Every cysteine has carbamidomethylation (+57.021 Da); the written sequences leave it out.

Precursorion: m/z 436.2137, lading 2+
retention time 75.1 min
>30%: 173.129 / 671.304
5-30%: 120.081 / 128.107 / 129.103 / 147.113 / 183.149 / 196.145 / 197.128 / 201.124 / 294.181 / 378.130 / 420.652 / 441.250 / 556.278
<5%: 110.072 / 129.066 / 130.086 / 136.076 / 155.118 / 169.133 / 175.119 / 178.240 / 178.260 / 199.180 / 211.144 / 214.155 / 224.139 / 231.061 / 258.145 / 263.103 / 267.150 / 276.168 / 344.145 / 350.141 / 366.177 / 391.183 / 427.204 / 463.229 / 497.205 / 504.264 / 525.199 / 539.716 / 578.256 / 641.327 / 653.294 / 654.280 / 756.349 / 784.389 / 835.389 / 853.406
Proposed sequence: SIDDFFK [99%]
PTMs: none | Mass error: +0.6 ppm | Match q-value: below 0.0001 | Protein: Uncharacterized protein (Moth_1802, Q2RHI7) | Location: 210-216 | Species: Moorella thermoacetica | Residues the ladder does not order: none
Fragment ions: 147.113 = y1; 294.181 = y2; 441.250 = y3; 556.278 = y4; 671.304 = y5; 784.389 = y6; 201.124 = b2; 129.103 = y1-H2O; 130.086 = y1-NH3; 653.294 = y5-H2O; 654.280 = y5-NH3; 173.129 = a2; 427.204 = precursor-H2O++; 231.061 = internal DD; 263.103 = internal DF; 344.145 = internal IDD; 378.130 = internal DDF; 525.199 = internal DDFF; 120.081 = F immonium

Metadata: This one is from Moorella thermoacetica ATCC 39073. The sample: strain: ATCC 39073. Proteins were proteolysed with trypsin. The measurements used Orbitrap Fusion Lumos as the mass spectrometer and HCD for fragmentation.